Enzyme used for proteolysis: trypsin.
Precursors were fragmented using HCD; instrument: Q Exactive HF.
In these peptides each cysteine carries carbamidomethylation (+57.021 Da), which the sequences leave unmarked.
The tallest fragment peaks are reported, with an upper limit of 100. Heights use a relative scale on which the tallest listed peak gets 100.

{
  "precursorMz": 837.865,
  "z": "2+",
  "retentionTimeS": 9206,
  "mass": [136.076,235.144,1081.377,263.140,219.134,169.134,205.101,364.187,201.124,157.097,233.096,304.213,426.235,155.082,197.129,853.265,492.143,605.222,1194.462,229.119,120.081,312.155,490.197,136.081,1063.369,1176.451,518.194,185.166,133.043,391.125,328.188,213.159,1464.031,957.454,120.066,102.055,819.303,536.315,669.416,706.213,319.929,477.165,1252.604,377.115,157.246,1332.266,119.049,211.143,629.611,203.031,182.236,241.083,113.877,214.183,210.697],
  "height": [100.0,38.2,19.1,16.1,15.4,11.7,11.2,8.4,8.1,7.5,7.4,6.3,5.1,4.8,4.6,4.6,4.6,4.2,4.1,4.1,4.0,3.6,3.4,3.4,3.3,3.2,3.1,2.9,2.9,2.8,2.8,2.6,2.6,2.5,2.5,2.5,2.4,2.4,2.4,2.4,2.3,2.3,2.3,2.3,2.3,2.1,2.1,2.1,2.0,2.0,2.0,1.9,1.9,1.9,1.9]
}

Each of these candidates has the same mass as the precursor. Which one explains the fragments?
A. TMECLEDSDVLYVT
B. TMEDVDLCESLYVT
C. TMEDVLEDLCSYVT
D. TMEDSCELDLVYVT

D, that is, TMEDSCELDLVYVT.

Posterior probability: 0.99
Assigned peaks:
m/z 102.055: y1-H2O
m/z 120.066: y1
m/z 133.043: Imm-C(cam)
m/z 136.076: Imm-Y
m/z 185.166: LV-CO internal
m/z 201.124: y2-H2O
m/z 205.101: a2
m/z 213.159: LV internal
m/z 219.134: y2
m/z 229.119: LD internal
m/z 233.096: b2
m/z 235.144: VY-CO internal
m/z 263.140: VY internal
m/z 328.188: DLV internal
m/z 364.187: y3-H2O
m/z 377.115: SCE internal
m/z 477.165: b4
m/z 490.197: SCEL internal
m/z 492.143: EDSC internal
m/z 518.194: CELD internal
m/z 706.213: b6-H2O
m/z 853.265: b7
m/z 1063.369: b9-H2O
m/z 1081.377: b9
m/z 1176.451: b10-H2O
m/z 1194.462: b10